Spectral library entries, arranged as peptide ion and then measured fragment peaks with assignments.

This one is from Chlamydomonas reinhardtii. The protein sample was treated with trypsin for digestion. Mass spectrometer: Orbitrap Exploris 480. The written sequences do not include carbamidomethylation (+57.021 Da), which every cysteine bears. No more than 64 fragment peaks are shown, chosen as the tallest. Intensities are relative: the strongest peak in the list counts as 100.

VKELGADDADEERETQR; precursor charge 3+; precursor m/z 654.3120
ion at 173.093, 5.1; ion at 175.120, 11.5 [y(1)+]; ion at 185.130, 2.5; ion at 215.140, 3.4; ion at 217.119, 3.0;
ion at 225.123, 4.4; ion at 228.171, 13.9 [b(2)+]; ion at 240.135, 5.9; ion at 242.151, 6.8 [int(LGA)]; ion at 244.094, 2.6 [int(GAD)];
ion at 258.146, 2.7; ion at 274.104, 4.3; ion at 286.140, 19.0; ion at 299.124, 5.8; ion at 303.178, 3.2 [y(2)+];
ion at 339.204, 3.4 [b(3)-H2O+]; ion at 342.167, 2.7; ion at 345.142, 3.9; ion at 352.152, 4.4; ion at 357.178, 7.9 [int(LGAD)];
ion at 357.214, 11.1 [b(3)+]; ion at 371.230, 2.8 [int(KEL)]; ion at 399.225, 5.8; ion at 404.227, 4.4 [y(3)+]; ion at 409.711, 6.2 [y(6)++];
ion at 412.220, 2.4; ion at 413.205, 3.2; ion at 430.230, 4.3; ion at 440.214, 7.4; ion at 458.225, 13.3;
ion at 465.236, 2.6; ion at 474.231, 12.2 [y(7)++]; ion at 474.733, 13.1 [y(7)++ isotope]; ion at 533.270, 2.6 [y(4)+]; ion at 542.306, 4.1;
ion at 567.263, 15.6 [y(9)++]; ion at 567.765, 24.3; ion at 615.951, 4.6; ion at 621.624, 22.6; ion at 624.778, 10.9 [y(10)++];
ion at 625.279, 18.1; ion at 637.281, 10.5; ion at 670.363, 3.3; ion at 682.293, 2.8 [y(11)++]; ion at 682.794, 7.1;
ion at 712.375, 5.7; ion at 717.808, 3.0 [y(12)++]; ion at 718.310, 10.8; ion at 737.817, 2.9; ion at 746.321, 22.1 [y(13)++];
ion at 746.821, 56.4; ion at 794.851, 2.6; ion at 801.390, 2.4 [y(6)-NH3+]; ion at 802.862, 13.3 [y(14)++]; ion at 803.364, 61.6;
ion at 858.378, 3.4 [y(15)-H2O++]; ion at 858.880, 26.8; ion at 867.386, 15.8 [y(15)++]; ion at 867.885, 100.0; ion at 900.422, 3.3;
ion at 931.937, 5.8; ion at 971.456, 15.1; ion at 1046.456, 2.6; ion at 1069.433, 6.1
Conf.: 0.99